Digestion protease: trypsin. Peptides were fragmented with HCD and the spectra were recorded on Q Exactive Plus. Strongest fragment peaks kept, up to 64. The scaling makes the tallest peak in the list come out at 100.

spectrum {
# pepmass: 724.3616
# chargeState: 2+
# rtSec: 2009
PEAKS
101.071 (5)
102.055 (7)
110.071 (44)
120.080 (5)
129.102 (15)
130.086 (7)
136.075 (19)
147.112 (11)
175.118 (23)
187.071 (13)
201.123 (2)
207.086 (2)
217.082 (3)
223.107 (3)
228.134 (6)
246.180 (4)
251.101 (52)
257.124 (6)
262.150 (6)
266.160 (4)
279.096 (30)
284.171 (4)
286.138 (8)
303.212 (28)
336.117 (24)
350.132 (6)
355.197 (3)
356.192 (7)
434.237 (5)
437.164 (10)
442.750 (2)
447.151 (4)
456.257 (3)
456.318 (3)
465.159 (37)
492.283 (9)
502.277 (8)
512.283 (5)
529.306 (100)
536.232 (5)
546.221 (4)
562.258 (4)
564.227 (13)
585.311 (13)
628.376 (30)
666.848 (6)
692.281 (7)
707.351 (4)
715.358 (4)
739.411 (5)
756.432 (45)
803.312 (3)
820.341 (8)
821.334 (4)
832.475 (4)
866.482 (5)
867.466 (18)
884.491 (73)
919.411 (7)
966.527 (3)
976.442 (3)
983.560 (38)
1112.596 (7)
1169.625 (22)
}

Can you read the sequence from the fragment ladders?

The neutral mass calculated from the precursor m/z 724.3616 and charge 2+ is 1446.709 Da.

Here is the y series, read from the C-terminus and starting from water plus a proton (19.018):
y1 175.118: +156.100 = R
y2 303.212: +128.094 = K
y4 529.306: +226.094 = a mass that would fit E + P
y5 628.376: +99.070 = V
y6 756.432: +128.056 = Q
y7 884.491: +128.059 = Q
y8 983.560: +99.069 = V
y9 1112.596: +129.036 = E
y10 1169.625: +57.029 = G
Last y ion to whole peptide (MH+): 278.09 = a mass that would fit D + Y, or F + M, or M + M(+15.99)

b series read N-terminus first; origin at a proton (1.007):
b2 279.096: +278.089 = a mass that would fit D + Y, or M + M(+15.99)
b3 336.117: +57.021 = G
b4 465.159: +129.042 = E
b5 564.227: +99.068 = V
b6 692.281: +128.054 = Q
b7 820.341: +128.060 = Q
b8 919.411: +99.070 = V

The steps fix [278.089]GEVQQV[226.094]KR, where a mass stands for residues that they leave open.

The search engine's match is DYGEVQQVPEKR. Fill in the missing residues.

278.089: DY, 278.090 by calculation
226.094: PE, 226.095 by calculation
The peptide's calculated mass is 1446.710 Da.

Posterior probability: 99%
Peaks accounted for: 101.07: Imm-Q; 102.06: Imm-E; 136.08: Imm-Y; 175.12: y1; 187.07: internal-GE; 228.13: internal-VQ; 251.10: a2; 257.12: internal-QQ; 279.10: b2; 286.14: internal-GEV; 303.21: y2; 336.12: b3; 350.13: internal-YGE; 355.20: internal-PEK; 356.19: internal-VQQ; 434.24: y7-NH3++; 437.16: a4; 442.75: y7++; 447.15: b4-H2O; 465.16: b4; 492.28: y8++; 512.28: y4-NH3; 529.31: y4; 536.23: a5; 546.22: b5-H2O; 564.23: b5; 585.31: y10++; 628.38: y5; 666.85: y11++; 692.28: b6; 715.36: precursor-H2O++; 739.41: y6-NH3; 756.43: y6; 803.31: b7-NH3; 820.34: b7; 866.48: y7-H2O; 867.47: y7-NH3; 884.49: y7; 919.41: b8; 966.53: y8-NH3; 983.56: y8; 1112.60: y9; 1169.63: y10